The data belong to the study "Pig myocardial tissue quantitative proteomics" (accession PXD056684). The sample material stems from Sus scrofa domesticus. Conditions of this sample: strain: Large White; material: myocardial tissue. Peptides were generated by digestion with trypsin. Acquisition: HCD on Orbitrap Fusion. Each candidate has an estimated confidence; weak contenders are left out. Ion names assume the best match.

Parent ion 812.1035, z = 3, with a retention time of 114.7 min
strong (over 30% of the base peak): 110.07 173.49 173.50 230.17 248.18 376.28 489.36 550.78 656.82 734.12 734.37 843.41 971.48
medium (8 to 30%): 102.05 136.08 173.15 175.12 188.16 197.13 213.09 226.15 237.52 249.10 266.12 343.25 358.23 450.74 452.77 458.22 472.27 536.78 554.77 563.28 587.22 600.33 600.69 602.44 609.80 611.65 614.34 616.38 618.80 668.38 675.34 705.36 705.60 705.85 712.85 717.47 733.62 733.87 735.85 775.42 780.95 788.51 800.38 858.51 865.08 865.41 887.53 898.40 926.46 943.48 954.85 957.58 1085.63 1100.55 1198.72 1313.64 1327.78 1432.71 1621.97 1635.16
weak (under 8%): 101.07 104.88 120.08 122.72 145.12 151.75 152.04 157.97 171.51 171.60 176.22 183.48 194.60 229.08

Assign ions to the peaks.
y1 +R (175.12); y5 (616.38); y7 +LE (858.51); y8 +V (957.58); y9 +Q (1085.63); y10 +I (1198.72); b1 +[+229.1629]-Q (358.23); b2 +N (472.27); b3 +Q (600.33); b5 +QD (843.41); b6 +Q (971.48); b7++ +H (554.77); b8++ +Q (618.80); b9++ +I (675.34); b8-H2O++ (609.80); a6 (943.48); int. LEQS (458.22); imm. Q (101.07); imm. E (102.05); imm. H (110.07); whole tag (230.17)

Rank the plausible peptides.
[+229.1629]-QNQQDQHQIQVLEQSILR (confidence 0.99)

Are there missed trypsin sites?
No, none.

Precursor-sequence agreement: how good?
Compared with the calculated m/z (812.1049), the error amounts to -1.7 ppm.

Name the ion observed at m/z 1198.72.
m/z 1198.72 is y10: the last 10 residues (IQVLEQSILR), charge 1+.